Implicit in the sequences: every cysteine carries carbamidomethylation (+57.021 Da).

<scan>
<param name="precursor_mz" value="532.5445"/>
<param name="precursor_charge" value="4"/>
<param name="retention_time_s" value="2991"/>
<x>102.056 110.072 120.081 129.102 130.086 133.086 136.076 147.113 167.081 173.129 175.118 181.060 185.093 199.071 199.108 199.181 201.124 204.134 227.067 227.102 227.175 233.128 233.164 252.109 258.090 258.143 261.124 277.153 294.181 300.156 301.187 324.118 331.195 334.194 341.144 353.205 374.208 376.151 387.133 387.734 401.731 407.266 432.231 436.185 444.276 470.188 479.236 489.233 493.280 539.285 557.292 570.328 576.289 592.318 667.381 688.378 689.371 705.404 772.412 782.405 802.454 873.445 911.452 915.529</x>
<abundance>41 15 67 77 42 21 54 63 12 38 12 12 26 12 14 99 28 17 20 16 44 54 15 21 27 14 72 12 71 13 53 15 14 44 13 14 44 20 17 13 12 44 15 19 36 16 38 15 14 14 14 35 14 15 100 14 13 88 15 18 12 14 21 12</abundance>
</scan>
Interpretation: LILNHNPLTTVEDPYLFK (firm, 99%)
Error: +3.6 ppm
Ions assigned:
  667.38 y5+
  199.18 a2+
  705.40 b6+
  129.10 y1-H2O+
  261.12 int PY
  294.18 y2+
  120.08 imm(F)
  147.11 y1+
  233.13 int PY-CO
  136.08 imm(Y)
  407.27 y3+
  374.21 int PYL
  334.19 y5++
  227.18 b2+
  130.09 y1-NH3+
  102.06 imm(E)
  479.24 int LNHN
  173.13 int TV-CO
  570.33 y4+
  201.12 int TV
  252.11 int NH
  911.45 y7+
  376.15 int DPY
  782.41 y6+
  204.13 y3++
  489.23 int DPYL
  110.07 imm(H)
  353.21 b6++
  688.38 b6-NH3+
  277.15 y2-NH3+
  401.73 b7++
  802.45 b7+

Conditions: Sample from Homo sapiens. Sample details: material: ejaculated spermatozoa. Peptides were generated by digestion with trypsin. Fragmentation by HCD.